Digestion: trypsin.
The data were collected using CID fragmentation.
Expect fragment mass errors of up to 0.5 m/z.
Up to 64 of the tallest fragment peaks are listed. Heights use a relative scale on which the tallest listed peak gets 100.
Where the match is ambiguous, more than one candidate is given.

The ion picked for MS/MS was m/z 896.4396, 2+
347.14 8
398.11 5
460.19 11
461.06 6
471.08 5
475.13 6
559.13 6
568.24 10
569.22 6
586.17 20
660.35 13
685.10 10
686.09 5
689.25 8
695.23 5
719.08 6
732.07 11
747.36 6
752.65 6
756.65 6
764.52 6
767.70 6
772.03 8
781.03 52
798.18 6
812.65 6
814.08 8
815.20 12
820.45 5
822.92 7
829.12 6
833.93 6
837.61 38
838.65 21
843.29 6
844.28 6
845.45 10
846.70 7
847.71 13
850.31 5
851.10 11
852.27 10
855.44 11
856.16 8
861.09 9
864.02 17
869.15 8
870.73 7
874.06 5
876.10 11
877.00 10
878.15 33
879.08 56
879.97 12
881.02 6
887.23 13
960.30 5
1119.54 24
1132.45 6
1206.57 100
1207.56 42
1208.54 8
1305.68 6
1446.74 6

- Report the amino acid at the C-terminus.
  Arginine (R).

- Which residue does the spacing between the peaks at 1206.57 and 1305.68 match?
  Between the peaks lies a gap of 99.11, matching valine (V), for which the residue mass is 99.07.

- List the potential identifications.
  1. AC(cam)GPTVSC(cam)ADITVLATR (firm, 99%)

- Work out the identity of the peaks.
  - 347.14: y3
- 460.19: y4
- 660.35: y6
- 1119.54: y10
- 1206.57: y11
- 1305.68: y12
- 781.03: y15++
- 861.09: y16++
- 586.17: b6
- 1132.45: b11
- 568.24: b6-H2O
- 815.20: b8-H2O
- 1207.56: y11 iso1

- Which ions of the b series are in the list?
  b6 and b11.

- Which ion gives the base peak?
  m/z 1206.57, ion y11, the last 11 residues (SCADITVLATR), charge 1+.

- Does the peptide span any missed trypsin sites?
  No, none.